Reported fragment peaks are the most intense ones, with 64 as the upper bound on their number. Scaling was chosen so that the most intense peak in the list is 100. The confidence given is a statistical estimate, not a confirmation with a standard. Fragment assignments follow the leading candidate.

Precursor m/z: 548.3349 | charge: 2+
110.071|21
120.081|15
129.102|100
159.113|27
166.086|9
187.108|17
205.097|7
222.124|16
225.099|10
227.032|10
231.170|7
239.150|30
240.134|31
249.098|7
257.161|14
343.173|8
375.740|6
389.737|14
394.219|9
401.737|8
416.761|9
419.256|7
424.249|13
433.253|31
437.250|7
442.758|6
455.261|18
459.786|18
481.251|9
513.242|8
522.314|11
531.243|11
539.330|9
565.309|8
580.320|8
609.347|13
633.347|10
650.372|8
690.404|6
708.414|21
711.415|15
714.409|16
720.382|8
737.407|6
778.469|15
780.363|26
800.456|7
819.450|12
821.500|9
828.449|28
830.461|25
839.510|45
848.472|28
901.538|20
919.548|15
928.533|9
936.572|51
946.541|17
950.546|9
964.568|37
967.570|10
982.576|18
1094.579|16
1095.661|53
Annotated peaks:
1095.661 prec
936.572 a8
839.510 y7
964.568 b8
240.134 b2-NH3
433.253 b7++
239.150 b2-H2O
848.472 b7-NH3
110.071 imm(H)
455.261 y4
711.415 y6
778.469 b6
389.737 b6++
257.161 b2
424.249 b7-H2O++
522.314 int(KKQH)
967.570 y8
821.500 y7-H2O
539.330 prec-H2O++
481.251 int(KQHS)
394.219 int(KQH)
950.546 y8-NH3
565.309 y5-H2O
231.170 y2
437.250 y4-H2O
Proposed peptide: KQKKQHSVL (99%)
Mods: none
Molecular formula: C48H86N16O13
Calculated monoisotopic mass: 1094.6560 Da
Precursor mass error: -0.7 ppm
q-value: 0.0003
Source protein: Tumor necrosis factor ligand superfamily member 13 (TNFSF13, O75888)
Position in protein: 110-118
Organism: Homo sapiens
Measured neutral mass: 1094.655 Da
Order taken from the database: K4-Q5

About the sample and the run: This one is from Homo sapiens. The sample: material: lung tumor tissue; clinical group: non-small cell lung carcinoma; extract: MHC class I immunoprecipitation (W6/32), eluted peptides. Proteolytic digestion was not part of the sample preparation. The instrument in this experiment was orbitrap.